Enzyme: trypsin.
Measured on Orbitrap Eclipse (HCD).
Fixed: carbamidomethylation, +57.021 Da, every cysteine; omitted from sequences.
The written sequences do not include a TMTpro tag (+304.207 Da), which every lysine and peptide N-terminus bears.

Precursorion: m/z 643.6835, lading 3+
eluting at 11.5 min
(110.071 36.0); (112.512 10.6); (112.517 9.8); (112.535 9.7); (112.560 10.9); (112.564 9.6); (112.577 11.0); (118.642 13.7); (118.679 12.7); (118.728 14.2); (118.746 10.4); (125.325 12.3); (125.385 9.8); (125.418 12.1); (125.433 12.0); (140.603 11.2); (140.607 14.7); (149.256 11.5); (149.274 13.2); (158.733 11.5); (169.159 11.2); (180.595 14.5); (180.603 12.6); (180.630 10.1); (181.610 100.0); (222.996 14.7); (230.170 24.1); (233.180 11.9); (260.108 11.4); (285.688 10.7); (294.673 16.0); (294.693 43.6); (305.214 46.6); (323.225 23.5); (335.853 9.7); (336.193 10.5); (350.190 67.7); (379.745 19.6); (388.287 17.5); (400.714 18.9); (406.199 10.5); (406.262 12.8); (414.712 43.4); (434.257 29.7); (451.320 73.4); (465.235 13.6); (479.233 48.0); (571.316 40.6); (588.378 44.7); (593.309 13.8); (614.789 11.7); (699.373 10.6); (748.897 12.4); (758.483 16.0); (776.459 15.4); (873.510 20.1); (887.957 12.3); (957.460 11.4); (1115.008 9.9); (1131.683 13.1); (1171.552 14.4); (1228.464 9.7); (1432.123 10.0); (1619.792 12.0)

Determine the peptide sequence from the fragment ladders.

From precursor m/z 643.6835 and charge 3+, the neutral mass comes to 1928.029 Da.

y ions read from the C-terminal end; the starting point is water plus a proton (19.018):
y1 451.320: +432.302 = K(+304.21)
y2 588.378: +137.058 = H
y4 758.483: +170.105 = perhaps A + V, or G + L/I (order unknown)
y5 873.510: +115.027 = D
From the last y ion to the intact peptide (MH+): 1055.53 = a gap of unknown composition

b series, read from the N-terminus, beginning at a proton (1.007):
b1 434.257: +433.250 = E with the terminal +304.21
b2 571.316: +137.059 = H
b3 699.373: +128.057 = Q
b5 957.460: +258.087 = a mass that would fit E + E
b7 1171.552: +214.092 = perhaps D + V (order unknown)

Across the two ladders, b 957.460 to the complement of y 873.510: 99.07 = V

Putting the steps together: EHQ[gap 258.087]VD[gap 170.105]HK. This is not a full sequence.

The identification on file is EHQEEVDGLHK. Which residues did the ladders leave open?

258.087 Da is EE, whose residues add up to 258.085.
170.105 Da is GL, whose residues add up to 170.106.
Whole peptide: calculated 1928.025 Da, measured 1928.029.

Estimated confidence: 99%
Ions assigned:
451.320 → y1
350.190 → b3++
479.233 → b5++
305.214 → whole tag
588.378 → y2
294.693 → y2++
414.712 → b4++
571.316 → b2
110.071 → imm H
434.257 → b1
873.510 → y5
379.745 → y4++
758.483 → y4
1171.552 → b7
406.262 → a1
614.789 → b8++
957.460 → b5
699.373 → b3
406.199 → b4-NH3++